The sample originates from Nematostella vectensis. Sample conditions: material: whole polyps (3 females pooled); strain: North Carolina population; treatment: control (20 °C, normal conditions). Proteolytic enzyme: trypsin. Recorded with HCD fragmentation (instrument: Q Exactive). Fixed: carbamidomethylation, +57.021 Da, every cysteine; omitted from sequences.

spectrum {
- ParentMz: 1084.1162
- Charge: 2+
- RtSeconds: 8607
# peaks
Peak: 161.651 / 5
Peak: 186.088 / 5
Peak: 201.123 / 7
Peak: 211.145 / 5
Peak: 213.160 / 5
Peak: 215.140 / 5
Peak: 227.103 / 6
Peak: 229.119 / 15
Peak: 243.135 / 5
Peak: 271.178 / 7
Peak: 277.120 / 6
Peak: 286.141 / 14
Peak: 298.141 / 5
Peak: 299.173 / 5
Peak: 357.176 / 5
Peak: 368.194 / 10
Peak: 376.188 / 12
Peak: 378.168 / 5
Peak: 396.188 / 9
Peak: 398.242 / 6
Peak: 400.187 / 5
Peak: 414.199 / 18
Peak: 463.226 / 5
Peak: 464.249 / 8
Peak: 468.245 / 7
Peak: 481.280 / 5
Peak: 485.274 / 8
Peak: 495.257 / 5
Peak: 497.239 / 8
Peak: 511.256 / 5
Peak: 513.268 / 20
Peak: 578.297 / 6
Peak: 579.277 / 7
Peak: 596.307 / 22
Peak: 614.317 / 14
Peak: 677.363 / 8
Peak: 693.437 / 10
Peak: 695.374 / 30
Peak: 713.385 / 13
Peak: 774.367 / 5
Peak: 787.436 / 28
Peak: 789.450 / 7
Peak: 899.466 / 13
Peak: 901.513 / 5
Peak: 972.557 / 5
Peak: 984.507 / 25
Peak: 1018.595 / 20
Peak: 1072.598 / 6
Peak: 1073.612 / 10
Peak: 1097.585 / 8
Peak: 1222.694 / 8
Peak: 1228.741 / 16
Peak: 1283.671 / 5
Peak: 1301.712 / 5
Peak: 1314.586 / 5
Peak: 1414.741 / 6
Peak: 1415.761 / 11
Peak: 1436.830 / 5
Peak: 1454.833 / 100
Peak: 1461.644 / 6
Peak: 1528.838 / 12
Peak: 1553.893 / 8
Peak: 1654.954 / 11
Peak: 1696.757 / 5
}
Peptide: GAGLDVTVPEPIPLDHPLLTL
How sure: fairly high, 90%
Modifications: none
Formula: C100H163N23O30
Theoretical neutral mass: 2166.1936 Da
Precursor error: +11.2 ppm
Share of listed intensity explained: 56%
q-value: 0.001
Organism: Nematostella vectensis
Specificity: one end was not made by the enzyme
Residues the ladder does not order: G1-G3, P9-E10, P11-I12, P13-D15, H16-L21
Explained peaks: 693.437 [y6] | 1018.595 [y9 +PLD] | 1228.741 [y11 +PI] | 1454.833 [y13 +PE] | 1553.893 [y14 +V] | 1654.954 [y15 +T] | 186.088 [b3 +GAG] | 299.173 [b4 +L] | 414.199 [b5 +D] | 513.268 [b6 +V] | 614.317 [b7 +T] | 713.385 [b8 +V] | 215.140 [y2-H2O] | 1436.830 [y13-H2O] | 396.188 [b5-H2O] | 495.257 [b6-H2O] | 596.307 [b7-H2O] | 695.374 [b8-H2O] | 271.178 [a4] | 485.274 [a6] | 201.123 [internal-VT] | 211.145 [internal-PI] | 227.103 [internal-PE] | 229.119 [internal-LD] | 286.141 [internal-GLD] | 357.176 [internal-AGLD]